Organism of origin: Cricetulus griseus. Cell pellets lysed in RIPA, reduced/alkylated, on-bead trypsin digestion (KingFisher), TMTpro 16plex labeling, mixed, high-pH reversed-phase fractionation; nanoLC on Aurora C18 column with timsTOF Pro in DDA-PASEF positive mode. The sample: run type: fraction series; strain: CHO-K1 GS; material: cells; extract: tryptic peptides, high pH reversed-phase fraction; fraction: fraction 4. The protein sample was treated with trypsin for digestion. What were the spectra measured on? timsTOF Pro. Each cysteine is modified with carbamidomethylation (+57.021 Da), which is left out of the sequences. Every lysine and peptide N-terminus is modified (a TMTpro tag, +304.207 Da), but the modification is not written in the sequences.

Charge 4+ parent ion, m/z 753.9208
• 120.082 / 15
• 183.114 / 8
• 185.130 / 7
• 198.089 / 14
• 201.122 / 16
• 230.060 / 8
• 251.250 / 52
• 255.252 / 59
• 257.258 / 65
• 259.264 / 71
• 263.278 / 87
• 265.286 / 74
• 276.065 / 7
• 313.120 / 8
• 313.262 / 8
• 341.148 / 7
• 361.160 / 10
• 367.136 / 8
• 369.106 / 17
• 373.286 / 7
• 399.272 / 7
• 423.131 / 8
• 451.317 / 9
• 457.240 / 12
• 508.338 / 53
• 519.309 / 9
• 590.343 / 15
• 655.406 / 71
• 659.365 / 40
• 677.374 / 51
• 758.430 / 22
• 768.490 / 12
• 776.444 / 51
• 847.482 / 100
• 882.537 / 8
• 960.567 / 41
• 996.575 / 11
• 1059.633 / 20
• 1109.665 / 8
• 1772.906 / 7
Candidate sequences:
* VDASVALVCDIQNTIINNLFGK (near certain)
Modified residues: only the fixed ones; Calculated mass: 3011.6611 Da; Error: -2.3 ppm; Explained intensity: 51%; Bonds covered: 14 of 21; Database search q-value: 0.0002
What each peak is: immonium F (120.082), internal CD (276.065), y1+ (451.317), internal IQNT (457.240), y2+ (508.338), b2+ (519.309), b3+ (590.343), y3+ (655.406), b4-H2O+ (659.365), b4+ (677.374), b5-H2O+ (758.430), y4+ (768.490), b5+ (776.444), b6+ (847.482), y5+ (882.537), b7+ (960.567), y6+ (996.575), b8+ (1059.633), y7+ (1109.665), b14-H2O+ (1772.906)